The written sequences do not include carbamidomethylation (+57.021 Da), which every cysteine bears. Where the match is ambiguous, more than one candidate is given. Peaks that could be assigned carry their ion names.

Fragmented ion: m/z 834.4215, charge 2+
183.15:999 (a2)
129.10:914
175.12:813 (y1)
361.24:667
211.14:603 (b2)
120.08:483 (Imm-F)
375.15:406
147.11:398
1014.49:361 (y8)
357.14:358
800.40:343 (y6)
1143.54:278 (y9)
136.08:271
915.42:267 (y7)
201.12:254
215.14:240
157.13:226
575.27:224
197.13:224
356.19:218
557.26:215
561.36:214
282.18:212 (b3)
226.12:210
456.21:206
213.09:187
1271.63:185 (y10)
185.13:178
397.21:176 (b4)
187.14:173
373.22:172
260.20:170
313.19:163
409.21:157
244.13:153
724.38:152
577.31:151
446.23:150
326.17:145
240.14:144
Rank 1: PLADKEVDFTETFR
Match probability: 0.99
Close rivals: none close
PTMs: none; Formula: C75H114N18O25; Calculated monoisotopic mass: 1666.8203 Da; Explained intensity: 39%; Cleavages seen: 8 of 13; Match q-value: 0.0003; Precursor neutral mass: 1666.828 Da; Residues whose order the peaks leave open: P1-L2, F9-F13

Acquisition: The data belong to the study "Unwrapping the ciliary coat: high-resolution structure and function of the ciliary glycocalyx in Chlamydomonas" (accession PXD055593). The sample derives from Chlamydomonas reinhardtii. Enzyme used for proteolysis: trypsin. For these measurements the instrument was Q Exactive HF and fragmentation was done by HCD.